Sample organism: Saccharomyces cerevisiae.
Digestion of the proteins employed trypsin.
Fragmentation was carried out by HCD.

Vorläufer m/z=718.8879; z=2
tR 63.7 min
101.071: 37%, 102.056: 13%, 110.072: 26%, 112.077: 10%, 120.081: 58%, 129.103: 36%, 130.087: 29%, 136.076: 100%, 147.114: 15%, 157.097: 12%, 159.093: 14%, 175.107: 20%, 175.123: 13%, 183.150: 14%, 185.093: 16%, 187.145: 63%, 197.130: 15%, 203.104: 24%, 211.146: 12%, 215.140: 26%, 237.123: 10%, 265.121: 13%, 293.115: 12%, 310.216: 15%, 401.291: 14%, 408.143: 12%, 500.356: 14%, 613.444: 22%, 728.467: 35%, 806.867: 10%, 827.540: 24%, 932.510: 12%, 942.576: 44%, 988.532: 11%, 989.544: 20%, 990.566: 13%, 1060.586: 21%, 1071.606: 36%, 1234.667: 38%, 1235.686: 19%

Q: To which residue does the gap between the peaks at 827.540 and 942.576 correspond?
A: The gap comes to 115.036. The residue that fits is asparagine (N) with deamidation, residue mass 115.027.

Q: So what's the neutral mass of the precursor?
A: 1435.761 Da, obtained as 2 × (m/z − 1.00728).

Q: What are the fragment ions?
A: y(1) +R (175.123), y(3) +LI (401.291), y(4) +V (500.356), y(5) +L (613.444), y(6) +D (728.467), y(7) +V (827.540), y(8) +N[+0.9840] (942.576), y(9) +E (1071.606), y(10) +Y (1234.667), b(2) +TT (203.104), b(2)-18 (185.093), a(2) (175.107), int. TY-28 (237.123), int. TY (265.121), int. YE (293.115), int. YEN[+0.9840] (408.143), imm(E) (102.056), imm(Y) (136.076)

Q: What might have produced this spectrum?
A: TTYEN[+0.9840]VDLVLIR (confidence 99%)

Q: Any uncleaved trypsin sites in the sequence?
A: Zero missed sites.

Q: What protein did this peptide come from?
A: Isocitrate dehydrogenase [NAD] subunit 2, mitochondrial (IDH2, P28241), residues 139 to 150.

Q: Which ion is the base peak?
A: m/z 136.076 is identified as imm(Y), representing the immonium ion of tyrosine.

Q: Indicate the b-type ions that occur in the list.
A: b2.